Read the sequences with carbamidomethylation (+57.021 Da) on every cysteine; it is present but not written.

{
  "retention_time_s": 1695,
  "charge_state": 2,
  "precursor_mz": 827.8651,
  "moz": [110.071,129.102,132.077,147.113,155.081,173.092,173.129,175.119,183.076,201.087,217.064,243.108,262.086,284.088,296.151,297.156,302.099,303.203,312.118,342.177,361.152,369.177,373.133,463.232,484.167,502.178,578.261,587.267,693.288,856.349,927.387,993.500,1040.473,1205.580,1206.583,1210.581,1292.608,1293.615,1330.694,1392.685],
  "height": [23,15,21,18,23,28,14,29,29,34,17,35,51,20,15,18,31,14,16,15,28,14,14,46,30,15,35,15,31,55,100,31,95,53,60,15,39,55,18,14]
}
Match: EAEDGIIAYDDCGVK
Assignment confidence: confident, 99%
Modified residues: only the fixed ones | Formula: C69H107N17O28S | Theoretical neutral mass: 1653.7192 Da | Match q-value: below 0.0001 | Protein match: Cold shock domain-containing protein E1 (CSDE1, O75534) | Position in protein: 453-467 | Protein's organism: Homo sapiens | Measured neutral mass: 1653.716 Da
Ions assigned:
y1-H2O	129.102
y1	147.113
a2	173.092
b2-H2O	183.076
b2	201.087
EDG-H2O internal	284.088
EDG internal	302.099
y3	303.203
b3-H2O	312.118
AEDG internal	373.133
y4	463.232
b5-H2O	484.167
b5	502.178
y5	578.261
y6	693.288
y7	856.349
y8	927.387
y9	1040.473
y11	1210.581

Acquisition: Origin (species): Homo sapiens. Recorded for this sample: strain: U2OS; material: cells; genotype: TMEM55B wild type-GFP expression (adenovirus); treatment: sodium arsenite; dose: 300 µM; time: 2 h; extract: GFP pull-down, gel band, chymotrypsin digest. Instrument = Orbitrap Fusion Lumos; fragmentation = HCD.